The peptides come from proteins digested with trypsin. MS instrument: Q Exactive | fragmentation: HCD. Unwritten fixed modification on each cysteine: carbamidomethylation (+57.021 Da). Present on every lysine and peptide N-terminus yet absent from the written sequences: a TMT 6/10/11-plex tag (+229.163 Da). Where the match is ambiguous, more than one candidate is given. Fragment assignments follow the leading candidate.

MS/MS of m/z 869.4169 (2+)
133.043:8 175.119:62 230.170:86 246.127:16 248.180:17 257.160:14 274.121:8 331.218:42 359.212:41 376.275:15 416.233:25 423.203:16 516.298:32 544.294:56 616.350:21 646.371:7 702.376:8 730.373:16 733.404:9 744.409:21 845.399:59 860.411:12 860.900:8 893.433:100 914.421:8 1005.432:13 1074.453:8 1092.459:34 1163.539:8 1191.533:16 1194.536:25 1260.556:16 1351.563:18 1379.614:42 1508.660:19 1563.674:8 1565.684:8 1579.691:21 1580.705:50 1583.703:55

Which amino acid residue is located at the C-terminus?
R = arginine.

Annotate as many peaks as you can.
- 175.119: y1
- 646.371: y5
- 733.404: y6
- 893.433: y7
- 1194.536: y9
- 1379.614: y11
- 359.212: b1
- 416.233: b2
- 544.294: b3
- 730.373: b4
- 845.399: b5
- 1005.432: b6
- 1092.459: b7
- 1191.533: b8
- 1351.563: b9
- 257.160: y2-NH3
- 1074.453: b7-H2O
- 331.218: a1
- 516.298: a3
- 702.376: a4
- 1163.539: a8
- 860.411: precursor-H2O++
- 860.900: precursor-NH3++
- 246.127: internal-CL-CO
- 274.121: internal-CL
- 133.043: C(cam) immonium
- 230.170: tag ion

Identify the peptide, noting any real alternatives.
EGQWDCSVCLVR, 99%

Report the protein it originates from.
E3 SUMO-protein ligase RanBP2 (RANBP2, P49792), residues 1607 to 1618.